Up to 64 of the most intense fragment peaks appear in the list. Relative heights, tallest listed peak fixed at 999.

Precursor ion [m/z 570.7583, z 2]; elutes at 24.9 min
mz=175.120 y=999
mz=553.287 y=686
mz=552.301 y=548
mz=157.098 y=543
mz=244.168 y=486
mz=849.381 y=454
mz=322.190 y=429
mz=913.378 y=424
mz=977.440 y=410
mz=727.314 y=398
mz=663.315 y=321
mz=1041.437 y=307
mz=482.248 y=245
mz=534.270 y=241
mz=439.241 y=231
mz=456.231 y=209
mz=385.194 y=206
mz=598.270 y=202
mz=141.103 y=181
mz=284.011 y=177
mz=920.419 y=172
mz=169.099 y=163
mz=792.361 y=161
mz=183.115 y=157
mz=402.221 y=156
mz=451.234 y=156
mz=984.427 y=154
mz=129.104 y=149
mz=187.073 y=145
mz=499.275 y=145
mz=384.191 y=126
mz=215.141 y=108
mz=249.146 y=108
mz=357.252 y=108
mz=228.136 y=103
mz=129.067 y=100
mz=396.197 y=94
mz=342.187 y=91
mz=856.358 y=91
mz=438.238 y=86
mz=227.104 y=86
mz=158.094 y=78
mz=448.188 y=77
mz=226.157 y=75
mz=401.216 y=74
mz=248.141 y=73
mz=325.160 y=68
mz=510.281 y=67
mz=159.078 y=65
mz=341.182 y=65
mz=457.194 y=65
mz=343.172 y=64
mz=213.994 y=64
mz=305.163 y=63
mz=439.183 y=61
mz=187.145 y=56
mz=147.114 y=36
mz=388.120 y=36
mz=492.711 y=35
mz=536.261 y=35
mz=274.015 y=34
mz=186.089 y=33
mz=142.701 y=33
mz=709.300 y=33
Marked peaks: 175.12 y1, 157.10 b2, 849.38 y7-CH4SO, 322.19 y2, 913.38 y7, 977.44 y9-CH4SO, 727.31 y5, 663.32 y5-CH4SO, 1041.44 y9, 534.27 y4-CH4SO, 598.27 y4, 920.42 y8-CH4SO, 792.36 y6-CH4SO, 451.23 y3, 129.10 a2, 228.14 b3, 856.36 y6, 158.09 y1-NH3, 448.19 y7-H2O++, 457.19 y7++, 305.16 y2-NH3, 492.71 y8++, 186.09 int. GAG, 709.30 y5-H2O
Possible identities:
1. VGAGEEM[Oxidation]EFR, confident, 99%
PTMs: oxidation on M7; Molecular formula: C47H73N13O18S; Error: +9.0 ppm; Explained intensity: 51%; Bonds covered: 9 of 9; Source protein: Zinc finger matrin-type protein 3 (ZMAT3, Q9HA38); Position in protein: 253-262; Organism: Homo sapiens; Neutral mass: 1139.502 Da; Order not fixed by the main ion series: none

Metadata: The sample was taken from Homo sapiens. How were the ions fragmented? By HCD.